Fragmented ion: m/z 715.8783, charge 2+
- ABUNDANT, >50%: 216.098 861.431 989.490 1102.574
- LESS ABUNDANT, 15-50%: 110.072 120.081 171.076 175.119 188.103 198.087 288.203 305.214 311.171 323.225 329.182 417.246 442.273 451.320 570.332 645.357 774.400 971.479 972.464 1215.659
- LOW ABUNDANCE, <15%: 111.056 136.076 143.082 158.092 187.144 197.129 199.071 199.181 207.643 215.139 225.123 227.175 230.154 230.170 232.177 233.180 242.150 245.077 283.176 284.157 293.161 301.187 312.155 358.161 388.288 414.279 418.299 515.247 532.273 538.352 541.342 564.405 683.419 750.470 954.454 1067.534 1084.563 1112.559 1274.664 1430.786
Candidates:
* NTLLQSELDELR: secure
Modifications: none
Formula: C60H103N17O23
Calculated mass: 1429.7413 Da
Intensity explained: 73%
Order not shown by the fragments: N1-T2
Ion assignments: {"y(1)-NH3": 158.092, "y(1)": 175.119, "int TL-CO": 187.144, "a(2)": 188.103, "int TL-H2O": 197.129, "b(2)-H2O": 198.087, "b(2)-NH3": 199.071, "int LL-CO": 199.181, "int TL": 215.139, "b(2)": 216.098, "int LL": 227.175, "int LQ": 242.150, "int DE": 245.077, "y(2)": 288.203, "a(3)": 301.187, "b(3)-H2O": 311.171, "b(3)-NH3": 312.155, "b(3)": 329.182, "int ELD": 358.161, "y(3)": 417.246, "int LLQS": 442.273, "y(4)-NH3": 515.247, "y(4)": 532.273, "y(5)": 645.357, "y(6)": 774.400, "y(7)": 861.431, "y(8)-H2O": 971.479, "y(8)-NH3": 972.464, "y(8)": 989.490, "y(9)-H2O": 1084.563, "y(9)": 1102.574, "y(10)": 1215.659}

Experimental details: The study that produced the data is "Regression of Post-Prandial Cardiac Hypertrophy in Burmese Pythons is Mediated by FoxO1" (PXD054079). This sample is of Python bivittatus origin. Conditions of this sample: material: heart ventricle tissue; mixed: pooled feeding timepoints (TMT multiplex). The sample was digested using trypsin. The experiment used Q Exactive HF-X as its mass spectrometer. The software merged each recognised isotope cluster into one peak at charge 1.